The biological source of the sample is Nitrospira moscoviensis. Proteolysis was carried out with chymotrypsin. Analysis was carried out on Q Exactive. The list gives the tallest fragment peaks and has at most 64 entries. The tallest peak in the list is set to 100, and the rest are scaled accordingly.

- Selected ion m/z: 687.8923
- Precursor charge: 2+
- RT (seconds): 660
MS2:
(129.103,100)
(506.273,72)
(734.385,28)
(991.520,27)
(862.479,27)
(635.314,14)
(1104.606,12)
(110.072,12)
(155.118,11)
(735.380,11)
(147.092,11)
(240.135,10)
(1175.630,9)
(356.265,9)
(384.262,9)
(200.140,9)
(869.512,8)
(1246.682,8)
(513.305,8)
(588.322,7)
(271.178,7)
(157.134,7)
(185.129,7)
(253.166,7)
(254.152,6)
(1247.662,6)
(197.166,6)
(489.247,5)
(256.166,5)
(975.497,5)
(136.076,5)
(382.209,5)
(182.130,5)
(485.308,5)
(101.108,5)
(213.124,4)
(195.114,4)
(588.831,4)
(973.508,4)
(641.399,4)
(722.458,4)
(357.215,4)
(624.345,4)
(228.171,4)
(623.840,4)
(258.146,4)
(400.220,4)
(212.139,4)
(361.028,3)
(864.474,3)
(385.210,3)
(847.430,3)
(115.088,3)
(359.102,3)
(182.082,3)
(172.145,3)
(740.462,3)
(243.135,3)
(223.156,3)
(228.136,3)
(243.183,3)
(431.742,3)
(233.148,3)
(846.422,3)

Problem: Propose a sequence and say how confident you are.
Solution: KAALEKVEPRAY
Conf.: near certain, 99%

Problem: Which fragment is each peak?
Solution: 182.082 -> y1; 506.273 -> y4; 635.314 -> y5; 734.385 -> y6; 862.479 -> y7; 431.742 -> y7^2; 991.520 -> y8; 1104.606 -> y9; 1175.630 -> y10; 588.322 -> y10^2; 1246.682 -> y11; 623.840 -> y11^2; 200.140 -> b2; 271.178 -> b3; 384.262 -> b4; 513.305 -> b5; 641.399 -> b6; 740.462 -> b7; 869.512 -> b8; 489.247 -> y4-NH3; 973.508 -> y8-H2O; 182.130 -> b2-H2O; 253.166 -> b3-H2O; 254.152 -> b3-NH3; 722.458 -> b7-H2O; 101.108 -> a1; 172.145 -> a2; 243.183 -> a3; 356.265 -> a4; 485.308 -> a5; 157.134 -> int AL-CO; 185.129 -> int AL; 228.171 -> int KV; 240.135 -> int EK-H2O; 243.135 -> int LE; 256.166 -> int AAL; 258.146 -> int EK; 357.215 -> int EKV; 385.210 -> int AALE; 136.076 -> imm. Y; 624.345 -> y11^2 M+1

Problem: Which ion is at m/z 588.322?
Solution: Ion: y10^2. m/z: 588.322. Corresponds to the last 10 residues (ALEKVEPRAY), charge 2+.

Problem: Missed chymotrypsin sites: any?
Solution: Uncut after L4; total 1.